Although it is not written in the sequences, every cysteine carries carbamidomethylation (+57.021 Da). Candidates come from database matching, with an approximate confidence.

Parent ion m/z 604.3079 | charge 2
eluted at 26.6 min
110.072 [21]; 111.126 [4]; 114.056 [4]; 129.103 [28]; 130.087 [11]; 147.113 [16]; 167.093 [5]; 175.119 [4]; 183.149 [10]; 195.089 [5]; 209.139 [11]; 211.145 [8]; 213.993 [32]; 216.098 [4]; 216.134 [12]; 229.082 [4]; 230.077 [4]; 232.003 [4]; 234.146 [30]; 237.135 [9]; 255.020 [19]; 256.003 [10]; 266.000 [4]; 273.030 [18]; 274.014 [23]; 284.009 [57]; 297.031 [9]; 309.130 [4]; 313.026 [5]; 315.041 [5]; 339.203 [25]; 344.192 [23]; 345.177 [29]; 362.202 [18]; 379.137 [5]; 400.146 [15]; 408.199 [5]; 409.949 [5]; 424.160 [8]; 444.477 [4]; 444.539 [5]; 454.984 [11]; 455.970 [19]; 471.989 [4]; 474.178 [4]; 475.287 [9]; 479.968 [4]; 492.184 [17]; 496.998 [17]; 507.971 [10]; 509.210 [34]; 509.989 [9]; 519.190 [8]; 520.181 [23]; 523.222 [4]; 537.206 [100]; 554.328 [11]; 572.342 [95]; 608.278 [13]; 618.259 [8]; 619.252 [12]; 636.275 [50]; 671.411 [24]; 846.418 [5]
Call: (ac)-ADNGHVPIQSK
Reliability: very high, 99%
Formula: C51H82N16O18
Calculated mass: 1206.5993 Da
Error: +1.6 ppm
Intensity explained: 69%
Cleavages seen: 9 of 10
Taxon: Homo sapiens
Order not fixed by the main ion series: N3-G4
Fragment annotation:
mz,ion
537.21,b5
572.34,y5
636.28,b6
509.21,a5
234.15,y2
345.18,y3-17
129.10,y1-18
339.20,internal PIQ
671.41,y6
344.19,y3-18
520.18,b5-17
110.07,immonium H
362.20,y3
147.11,y1
400.15,b4
608.28,a6
619.25,b6-17
216.13,y2-18
130.09,y1-17
209.14,internal HV-28
554.33,y5-18
183.15,internal PI-28
237.14,internal HV
475.29,y4
618.26,b6-18
424.16,internal DNGH
519.19,b5-18
211.15,internal PI
846.42,b8
195.09,internal GH
408.20,internal NGHV
167.09,internal GH-28
230.08,internal DN
309.13,internal NGH
114.06,b1
216.10,internal QS
229.08,b2

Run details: Sample origin: Homo sapiens. Digested with trypsin. Acquired with HCD fragmentation.